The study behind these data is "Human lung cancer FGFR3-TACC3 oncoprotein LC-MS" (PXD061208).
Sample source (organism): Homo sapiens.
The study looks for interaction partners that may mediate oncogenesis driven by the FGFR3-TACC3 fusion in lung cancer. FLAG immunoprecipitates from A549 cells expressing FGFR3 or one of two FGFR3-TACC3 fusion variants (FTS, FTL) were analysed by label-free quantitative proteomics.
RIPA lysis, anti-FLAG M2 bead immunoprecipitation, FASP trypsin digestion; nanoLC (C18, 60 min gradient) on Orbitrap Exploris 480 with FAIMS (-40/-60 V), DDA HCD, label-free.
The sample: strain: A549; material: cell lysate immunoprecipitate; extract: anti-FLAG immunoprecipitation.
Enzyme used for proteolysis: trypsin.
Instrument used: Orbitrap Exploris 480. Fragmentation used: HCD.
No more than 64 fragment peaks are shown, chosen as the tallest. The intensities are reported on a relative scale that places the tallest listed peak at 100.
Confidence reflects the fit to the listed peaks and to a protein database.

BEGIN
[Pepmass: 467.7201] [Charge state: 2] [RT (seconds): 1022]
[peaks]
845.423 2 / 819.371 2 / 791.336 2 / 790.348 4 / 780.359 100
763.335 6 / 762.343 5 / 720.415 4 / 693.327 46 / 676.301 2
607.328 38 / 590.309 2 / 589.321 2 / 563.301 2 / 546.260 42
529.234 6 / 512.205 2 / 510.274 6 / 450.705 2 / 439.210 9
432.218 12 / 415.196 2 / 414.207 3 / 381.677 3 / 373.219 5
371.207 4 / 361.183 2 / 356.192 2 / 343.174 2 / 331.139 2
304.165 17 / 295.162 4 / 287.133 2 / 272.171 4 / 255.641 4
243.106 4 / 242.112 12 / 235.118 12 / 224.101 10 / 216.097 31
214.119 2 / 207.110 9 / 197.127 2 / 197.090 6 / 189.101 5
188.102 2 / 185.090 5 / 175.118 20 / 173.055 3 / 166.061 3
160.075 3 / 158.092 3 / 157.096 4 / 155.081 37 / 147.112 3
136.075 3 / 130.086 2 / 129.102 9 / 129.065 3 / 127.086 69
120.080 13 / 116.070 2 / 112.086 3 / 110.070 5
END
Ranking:
1) GPSFNQER (99%)
Mods: none; Error: -5.1 ppm; Matched intensity: 66%; Bond coverage: 6 of 7; From protein: Protein PRRC2C (PRRC2C, Q9Y520); Protein positions: 393-400; Measured neutral mass: 933.426 Da
Assigned peaks: 112.09 is imm(R-NH3), 120.08 is imm(F), 127.09 is a2, 155.08 is b2, 157.10 is int. PS-CO, 158.09 is y1-NH3, 175.12 is y1, 185.09 is int. PS, 214.12 is a3, 224.10 is b3-H2O, 242.11 is b3, 243.11 is int. NQ, 287.13 is y2-NH3, 381.68 is y6-H2O²⁺, 414.21 is y3-H2O, 432.22 is y3, 439.21 is y7²⁺, 529.23 is y4-NH3, 546.26 is y4, 676.30 is y5-NH3, 693.33 is y5, 762.34 is y6-H2O, 763.34 is y6-NH3, 780.36 is y6